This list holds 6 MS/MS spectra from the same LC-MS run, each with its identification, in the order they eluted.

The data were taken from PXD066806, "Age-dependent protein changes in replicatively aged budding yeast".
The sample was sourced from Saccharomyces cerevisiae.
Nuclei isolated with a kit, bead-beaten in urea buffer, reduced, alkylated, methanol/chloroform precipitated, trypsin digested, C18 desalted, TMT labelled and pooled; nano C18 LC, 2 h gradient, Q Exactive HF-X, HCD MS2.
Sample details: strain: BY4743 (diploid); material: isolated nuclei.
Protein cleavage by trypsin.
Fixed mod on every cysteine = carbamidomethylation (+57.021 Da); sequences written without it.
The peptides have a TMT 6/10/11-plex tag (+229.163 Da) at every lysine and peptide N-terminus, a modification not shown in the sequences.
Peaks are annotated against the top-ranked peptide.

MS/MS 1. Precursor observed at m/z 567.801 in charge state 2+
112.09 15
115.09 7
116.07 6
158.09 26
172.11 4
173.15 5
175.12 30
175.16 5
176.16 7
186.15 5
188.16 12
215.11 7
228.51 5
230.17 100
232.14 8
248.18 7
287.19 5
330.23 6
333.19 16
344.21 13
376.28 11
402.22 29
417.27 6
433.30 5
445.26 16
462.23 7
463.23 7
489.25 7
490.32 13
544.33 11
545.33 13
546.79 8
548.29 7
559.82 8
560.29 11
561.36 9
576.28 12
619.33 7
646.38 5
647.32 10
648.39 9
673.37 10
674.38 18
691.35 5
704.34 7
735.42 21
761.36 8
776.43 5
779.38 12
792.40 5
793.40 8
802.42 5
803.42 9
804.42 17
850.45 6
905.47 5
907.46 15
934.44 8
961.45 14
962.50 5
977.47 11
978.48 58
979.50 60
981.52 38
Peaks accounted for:
* 175.12 = y1 +R
* 232.14 = y2 +G
* 333.19 = y3 +T
* 462.23 = y4 +E
* 344.21 = b1 +N
* 445.26 = b2 +T
* 544.33 = b3 +V
* 673.37 = b4 +E
* 802.42 = b5 +E
* 158.09 = y1-NH3
* 215.11 = y2-NH3
* 417.27 = a2
* 112.09 = Imm-R-NH3
* 230.17 = cleaved tag
Top candidate: NTVEETGR
Probability correct: 99%
Alternative assignments: nothing close
Molecular formula: C43[13C]4H80N13[15N]O18
Theoretical neutral mass: 1133.5880 Da
Backbone bonds with an ion: 7 of 7

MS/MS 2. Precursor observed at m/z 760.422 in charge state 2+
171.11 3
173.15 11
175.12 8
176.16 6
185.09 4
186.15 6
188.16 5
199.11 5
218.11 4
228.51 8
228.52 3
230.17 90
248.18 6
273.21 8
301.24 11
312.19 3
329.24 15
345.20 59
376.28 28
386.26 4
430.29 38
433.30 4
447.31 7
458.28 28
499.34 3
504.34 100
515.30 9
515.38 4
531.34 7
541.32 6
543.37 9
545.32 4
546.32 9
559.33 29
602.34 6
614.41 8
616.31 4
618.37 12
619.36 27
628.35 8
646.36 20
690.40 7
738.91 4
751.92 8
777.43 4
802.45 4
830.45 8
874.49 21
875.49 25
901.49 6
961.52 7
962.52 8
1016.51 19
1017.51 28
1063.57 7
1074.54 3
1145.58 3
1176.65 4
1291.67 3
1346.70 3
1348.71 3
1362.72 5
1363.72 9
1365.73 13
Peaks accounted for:
* 376.28 = y1 +K
* 447.31 = y2 +A
* 504.34 = y3 +G
* 619.36 = y4 +N[+0.9840]
* 690.40 = y5 +A
* 777.43 = y6 +S
* 874.49 = y7 +P
* 961.52 = y8 +S
* 345.20 = b1 +D
* 458.28 = b2 +L
* 559.33 = b3 +T
* 646.36 = b4 +S
* 830.45 = b6 +PS
* 901.49 = b7 +A
* 1016.51 = b8 +N[+0.9840]
* 602.34 = y4-NH3
* 541.32 = b3-H2O
* 628.35 = b4-H2O
* 430.29 = a2
* 531.34 = a3
* 618.37 = a4
* 802.45 = a6
* 185.09 = SP internal
* 230.17 = cleaved tag
* 962.52 = y8 M+1
Top candidate: DLTSPSAN[+0.9840]GAK
Probability correct: 99%
Alternative assignments: nothing close
Molecular formula: C59[13C]8H112N14[15N]2O23
Theoretical neutral mass: 1518.8295 Da
Backbone bonds with an ion: 10 of 10

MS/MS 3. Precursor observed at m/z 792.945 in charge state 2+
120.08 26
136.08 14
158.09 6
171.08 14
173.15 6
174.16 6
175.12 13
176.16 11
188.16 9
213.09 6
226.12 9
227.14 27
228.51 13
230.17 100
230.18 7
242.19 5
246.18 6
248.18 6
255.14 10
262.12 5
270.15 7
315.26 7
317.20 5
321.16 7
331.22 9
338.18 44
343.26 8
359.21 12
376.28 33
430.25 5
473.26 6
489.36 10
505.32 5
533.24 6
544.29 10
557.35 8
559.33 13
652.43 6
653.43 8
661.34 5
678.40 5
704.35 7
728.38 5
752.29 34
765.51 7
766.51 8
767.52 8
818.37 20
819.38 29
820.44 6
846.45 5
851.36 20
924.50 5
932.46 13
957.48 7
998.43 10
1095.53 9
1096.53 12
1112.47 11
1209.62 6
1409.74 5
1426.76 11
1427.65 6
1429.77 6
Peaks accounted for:
* 376.28 = y1 +K
* 489.36 = y2 +I
* 652.43 = y3 +Y
* 765.51 = y4 +L
* 359.21 = b1 +E
* 473.26 = b2 +N
* 818.37 = b5 +TED
* 331.22 = a1
* 136.08 = Imm-Y
* 230.17 = cleaved tag
* 653.43 = y3 M+1
* 766.51 = y4 M+1
* 767.52 = y4 M+2
* 819.38 = b5 M+1
Top candidate: ENTEDLYIK with an M+2 precursor
Probability correct: 99%
Alternative assignments: nothing close
Molecular formula: C65[13C]8H117N13[15N]2O23
Theoretical neutral mass: 1581.8656 Da
Backbone bonds with an ion: 6 of 8

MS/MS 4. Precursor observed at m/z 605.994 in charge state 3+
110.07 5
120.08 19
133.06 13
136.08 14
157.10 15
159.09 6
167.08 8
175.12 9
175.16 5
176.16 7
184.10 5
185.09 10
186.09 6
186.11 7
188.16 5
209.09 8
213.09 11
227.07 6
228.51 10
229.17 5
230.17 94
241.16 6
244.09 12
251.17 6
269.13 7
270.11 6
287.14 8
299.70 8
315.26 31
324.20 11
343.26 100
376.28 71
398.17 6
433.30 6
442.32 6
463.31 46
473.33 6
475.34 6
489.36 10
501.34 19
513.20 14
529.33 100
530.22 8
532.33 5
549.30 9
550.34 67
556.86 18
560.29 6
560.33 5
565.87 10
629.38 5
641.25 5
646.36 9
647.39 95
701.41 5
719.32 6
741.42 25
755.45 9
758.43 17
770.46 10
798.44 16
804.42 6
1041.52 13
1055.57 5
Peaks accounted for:
* 376.28 = y1 +K
* 463.31 = y2 +S
* 550.34 = y3 +S
* 647.39 = y4 +P
* 324.20 = y4^2+
* 343.26 = b1 +L
* 529.33 = b2 +W
* 741.42 = b4 +PN[+0.9840]
* 798.44 = b5 +G
* 1041.52 = b7 +QD
* 532.33 = y3-H2O
* 629.38 = y4-H2O
* 758.43 = y5-NH3
* 315.26 = a1
* 501.34 = a2
* 157.10 = PS-CO internal
* 167.08 = PS-H2O internal
* 185.09 = PS internal
* 186.09 = GQ internal
* 213.09 = PN[+0.9840] internal
* 244.09 = QD internal
* 270.11 = PN[+0.9840]G internal
* 398.17 = PN[+0.9840]GQ internal
* 513.20 = PN[+0.9840]GQD internal
* 641.25 = PN[+0.9840]GQDQ internal
* 159.09 = Imm-W
* 230.17 = cleaved tag
Top candidate: LWPN[+0.9840]GQDQPSSK
Probability correct: 98%
Alternative assignments: nothing close
Molecular formula: C75[13C]8H128N18[15N]2O25
Theoretical neutral mass: 1814.9569 Da
Backbone bonds with an ion: 9 of 11

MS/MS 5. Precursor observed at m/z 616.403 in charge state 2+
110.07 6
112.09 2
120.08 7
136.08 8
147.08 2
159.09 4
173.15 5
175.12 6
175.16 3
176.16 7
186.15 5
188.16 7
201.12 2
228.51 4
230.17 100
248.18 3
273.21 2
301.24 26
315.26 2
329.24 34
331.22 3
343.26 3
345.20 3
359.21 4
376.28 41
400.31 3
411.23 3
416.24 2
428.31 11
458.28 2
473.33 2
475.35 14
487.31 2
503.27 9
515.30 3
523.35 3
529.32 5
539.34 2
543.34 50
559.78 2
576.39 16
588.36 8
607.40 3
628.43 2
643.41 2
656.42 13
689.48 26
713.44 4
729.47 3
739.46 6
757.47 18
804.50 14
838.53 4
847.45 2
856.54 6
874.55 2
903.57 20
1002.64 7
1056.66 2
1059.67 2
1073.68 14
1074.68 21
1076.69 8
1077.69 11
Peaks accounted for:
* 376.28 = y1 +K
* 475.35 = y2 +V
* 576.39 = y3 +T
* 689.48 = y4 +L
* 804.50 = y5 +D
* 903.57 = y6 +V
* 329.24 = b1 +V
* 428.31 = b2 +V
* 543.34 = b3 +D
* 656.42 = b4 +L
* 757.47 = b5 +T
* 856.54 = b6 +V
* 739.46 = b5-H2O
* 838.53 = b6-H2O
* 301.24 = a1
* 400.31 = a2
* 628.43 = a4
* 729.47 = a5
* 607.40 = parent-H2O^2+
* 201.12 = TV internal
* 230.17 = cleaved tag
Top candidate: VVDLTVK
Probability correct: 99%
Alternative assignments: nothing close
Molecular formula: C51[13C]8H104N10[15N]2O15
Theoretical neutral mass: 1230.7953 Da
Backbone bonds with an ion: 6 of 6

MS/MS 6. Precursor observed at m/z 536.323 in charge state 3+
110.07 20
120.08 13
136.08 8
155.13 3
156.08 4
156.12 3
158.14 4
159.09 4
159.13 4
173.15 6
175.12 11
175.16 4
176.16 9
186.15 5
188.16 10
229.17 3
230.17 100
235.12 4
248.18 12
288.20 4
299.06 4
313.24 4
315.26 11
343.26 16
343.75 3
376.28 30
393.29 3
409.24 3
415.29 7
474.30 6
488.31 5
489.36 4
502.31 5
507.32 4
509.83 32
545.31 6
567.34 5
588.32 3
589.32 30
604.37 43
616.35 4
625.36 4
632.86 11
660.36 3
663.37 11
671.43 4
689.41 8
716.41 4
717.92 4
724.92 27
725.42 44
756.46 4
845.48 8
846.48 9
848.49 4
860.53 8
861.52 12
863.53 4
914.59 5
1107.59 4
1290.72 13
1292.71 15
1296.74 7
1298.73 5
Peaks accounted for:
* 376.28 = y1 +K
* 507.32 = y2 +M
* 604.37 = y3 +P
* 509.83 = y5^2+ +GK
* 567.34 = y6^2+ +N[+0.9840]
* 632.86 = y7^2+ +M
* 343.26 = b1 +L
* 474.30 = b2 +M
* 589.32 = b3 +N[+0.9840]
* 502.31 = b5^2+ +GK
* 616.35 = b7^2+ +PM
* 315.26 = a1
* 230.17 = cleaved tag
Top candidate: LMN[+0.9840]GKPMK
Probability correct: 99%
Alternative assignments: nothing close
Molecular formula: C63[13C]12H130N13[15N]3O17S2
Theoretical neutral mass: 1605.9555 Da
Backbone bonds with an ion: 6 of 7